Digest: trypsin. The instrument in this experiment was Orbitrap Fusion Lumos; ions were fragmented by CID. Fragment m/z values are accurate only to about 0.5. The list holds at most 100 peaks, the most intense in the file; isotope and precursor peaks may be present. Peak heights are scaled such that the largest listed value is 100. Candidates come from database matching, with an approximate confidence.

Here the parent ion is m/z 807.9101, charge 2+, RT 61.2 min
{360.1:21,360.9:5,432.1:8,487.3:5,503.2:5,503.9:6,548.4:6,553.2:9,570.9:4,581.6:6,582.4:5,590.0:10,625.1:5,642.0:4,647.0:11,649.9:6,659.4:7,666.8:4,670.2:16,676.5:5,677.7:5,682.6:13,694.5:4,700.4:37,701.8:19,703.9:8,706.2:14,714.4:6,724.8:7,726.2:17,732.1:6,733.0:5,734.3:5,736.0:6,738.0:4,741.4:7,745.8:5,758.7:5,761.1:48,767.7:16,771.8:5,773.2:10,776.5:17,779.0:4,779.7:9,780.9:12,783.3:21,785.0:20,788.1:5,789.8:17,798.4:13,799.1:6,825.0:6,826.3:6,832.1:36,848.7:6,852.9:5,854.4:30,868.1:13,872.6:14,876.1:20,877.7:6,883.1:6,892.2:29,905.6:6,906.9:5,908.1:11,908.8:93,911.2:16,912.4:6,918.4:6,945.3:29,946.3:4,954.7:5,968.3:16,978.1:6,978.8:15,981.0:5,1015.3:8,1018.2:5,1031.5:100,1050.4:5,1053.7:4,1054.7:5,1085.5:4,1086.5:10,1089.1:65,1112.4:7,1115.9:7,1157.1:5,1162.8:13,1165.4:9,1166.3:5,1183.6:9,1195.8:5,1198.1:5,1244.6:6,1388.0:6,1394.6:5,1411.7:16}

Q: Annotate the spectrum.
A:
| m/z | ion |
|---|---|
| 432.1 | y3 |
| 503.2 | y4 |
| 590.0 | y5 |
| 647.0 | y6 |
| 703.9 | y7 |
| 761.1 | y8 |
| 832.1 | y9 |
| 945.3 | y10 |
| 670.2 | b7 |
| 783.3 | b8 |
| 854.4 | b9 |
| 911.2 | b10 |
| 968.3 | b11 |
| 1112.4 | b13 |
| 1183.6 | b14 |
| 1165.4 | b14-18 |
| 912.4 | b10 13C |
| 946.3 | y10 13C |
| 1166.3 | b14-18 13C |

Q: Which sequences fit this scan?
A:
#1 AAVEEGIIAGGGSAYIH, firm, 99%

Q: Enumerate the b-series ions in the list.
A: b7, b8, b9, b10, b11, b13 and b14.

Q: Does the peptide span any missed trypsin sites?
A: None were missed.

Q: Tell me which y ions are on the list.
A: y3, y4, y5, y6, y7, y8, y9 and y10.